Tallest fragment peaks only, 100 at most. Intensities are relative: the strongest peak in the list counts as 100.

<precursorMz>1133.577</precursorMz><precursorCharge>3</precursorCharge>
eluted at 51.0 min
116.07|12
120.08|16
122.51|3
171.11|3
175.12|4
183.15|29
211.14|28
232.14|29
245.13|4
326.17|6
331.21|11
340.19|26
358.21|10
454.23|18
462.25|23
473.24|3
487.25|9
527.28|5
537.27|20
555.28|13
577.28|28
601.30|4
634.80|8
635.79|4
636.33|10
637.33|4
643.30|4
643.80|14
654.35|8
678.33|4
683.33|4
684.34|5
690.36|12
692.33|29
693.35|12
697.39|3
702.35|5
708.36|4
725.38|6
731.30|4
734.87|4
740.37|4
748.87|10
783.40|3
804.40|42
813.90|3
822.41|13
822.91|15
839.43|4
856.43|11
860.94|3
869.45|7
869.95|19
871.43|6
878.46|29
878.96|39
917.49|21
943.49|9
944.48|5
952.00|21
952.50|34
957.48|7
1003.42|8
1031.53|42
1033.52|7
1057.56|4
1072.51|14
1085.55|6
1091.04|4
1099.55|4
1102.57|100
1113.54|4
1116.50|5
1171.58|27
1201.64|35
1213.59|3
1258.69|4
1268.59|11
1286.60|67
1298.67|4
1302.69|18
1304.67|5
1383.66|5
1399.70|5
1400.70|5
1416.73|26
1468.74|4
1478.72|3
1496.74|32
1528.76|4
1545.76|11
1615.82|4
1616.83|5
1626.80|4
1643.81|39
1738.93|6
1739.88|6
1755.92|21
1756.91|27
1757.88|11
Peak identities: {"175.12": "y1 +R", "232.14": "y2 +G", "331.21": "y3 +V", "462.25": "y4 +M", "577.28": "y5 +D", "690.36": "y6 +I", "804.40": "y7 +N", "917.49": "y8 +L", "1031.53": "y9 +N", "1102.57": "y10 +A", "1201.64": "y11 +V", "1302.69": "y12 +T", "1416.73": "y13 +N", "1545.76": "y14 +E", "1755.92": "y16 +PL", "878.46": "y16 2+", "952.00": "y17 2+ +F", "171.11": "b2 +GL", "856.43": "b8", "957.48": "b9 +T", "1072.51": "b10 +D", "1171.58": "b11 +V", "1286.60": "b12 +D", "643.80": "b12 2+", "1383.66": "b13 +P", "692.33": "b13 2+", "1496.74": "b14 +I", "748.87": "b14 2+", "1643.81": "b15 +F", "822.41": "b15 2+", "1099.55": "b20 2+", "1085.55": "y10-NH3", "1399.70": "y13-NH3", "1528.76": "y14-NH3", "869.45": "y16-H2O 2+", "869.95": "y16-NH3 2+", "943.49": "y17-NH3 2+", "1268.59": "b12-H2O", "634.80": "b12-H2O 2+", "683.33": "b13-H2O 2+", "1478.72": "b14-H2O", "740.37": "b14-NH3 2+", "1626.80": "b15-NH3", "813.90": "b15-NH3 2+", "1091.04": "b20-NH3 2+", "1468.74": "a14", "1615.82": "a15", "183.15": "int(PI-CO)", "211.14": "int(PI)", "245.13": "int(FP)", "326.17": "int(DPI)", "340.19": "int(PLE)", "358.21": "int(PIF)", "454.23": "int(PLEN)", "473.24": "int(DPIF)", "555.28": "int(PLENT)", "654.35": "int(PLENTV)", "120.08": "imm(F)", "822.91": "b15 2+ 13C", "878.96": "y16 2+ 13C", "952.50": "y17 2+ 13C", "1400.70": "y13-NH3 13C", "1616.83": "a15 13C"}
Best match: GLLGSQHYTDVDPIFPLENTVANLNIDMVGR - 99%
Mods: none | Formula: C150H236N40O48S | Matched intensity: 82% | Bond coverage: 23 of 30 | Taxon: Cellulophaga lytica | Neutral mass: 3397.709 Da

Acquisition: The study covers Cellulophaga lytica and Pseudosulfitobacter pseudonitzschiae. The sample: material: cells from agar colonies; medium: RMAR agar (1.2% agar). Proteolysis: trypsin. Mass spectrometer Orbitrap Exploris 480, fragmentation HCD.